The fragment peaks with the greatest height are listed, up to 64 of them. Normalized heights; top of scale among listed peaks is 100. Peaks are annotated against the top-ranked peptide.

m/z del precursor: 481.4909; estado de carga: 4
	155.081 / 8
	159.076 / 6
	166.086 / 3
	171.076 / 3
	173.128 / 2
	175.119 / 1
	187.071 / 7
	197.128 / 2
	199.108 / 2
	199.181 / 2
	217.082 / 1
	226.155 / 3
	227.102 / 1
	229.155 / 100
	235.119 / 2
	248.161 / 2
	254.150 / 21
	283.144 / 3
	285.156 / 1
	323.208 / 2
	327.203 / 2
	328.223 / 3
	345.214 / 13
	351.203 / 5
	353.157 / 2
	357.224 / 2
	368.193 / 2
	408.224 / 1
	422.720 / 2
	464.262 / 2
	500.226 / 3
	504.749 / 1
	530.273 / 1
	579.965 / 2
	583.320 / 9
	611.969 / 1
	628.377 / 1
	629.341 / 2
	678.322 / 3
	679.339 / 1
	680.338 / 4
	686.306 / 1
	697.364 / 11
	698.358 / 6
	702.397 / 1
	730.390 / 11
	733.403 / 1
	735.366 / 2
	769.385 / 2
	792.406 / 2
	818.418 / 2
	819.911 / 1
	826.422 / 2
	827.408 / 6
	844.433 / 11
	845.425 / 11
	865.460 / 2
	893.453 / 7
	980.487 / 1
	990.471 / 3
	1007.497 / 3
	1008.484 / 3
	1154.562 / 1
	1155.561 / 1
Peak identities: 248.161: y2, 345.214: y3, 583.320: y5, 697.364: y6, 844.433: y7, 422.720: y7^2+, 1007.497: y8, 1154.562: y9, 818.418: y13^2+, 187.071: b2, 769.385: b7, 327.203: y3-18, 464.262: y4-18, 680.338: y6-17, 826.422: y7-18, 827.408: y7-17, 990.471: y8-17, 159.076: a2, 353.157: int(NTH), 357.224: int(TVR), 500.226: int(FNTH), 530.273: int(RPEF), 1155.561: y9 M+1
Ranking:
  ADTVRPEFYFNTHPTK | 0.99
PTMs: none
Elemental formula: C88H127N23O26
Calculated mass: 1921.9323 Da
Precursor mass error: +1.2 ppm
Cleavages seen: 9 of 15
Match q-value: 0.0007
From protein: Collagen alpha-3(VI) chain (COL6A3, P12111)
Location: 490-505
Cleavage: one end was not made by the enzyme

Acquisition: Derived from Homo sapiens. Proteins were proteolysed with trypsin. Instrument used: Orbitrap Fusion Lumos. Fragmentation used: HCD.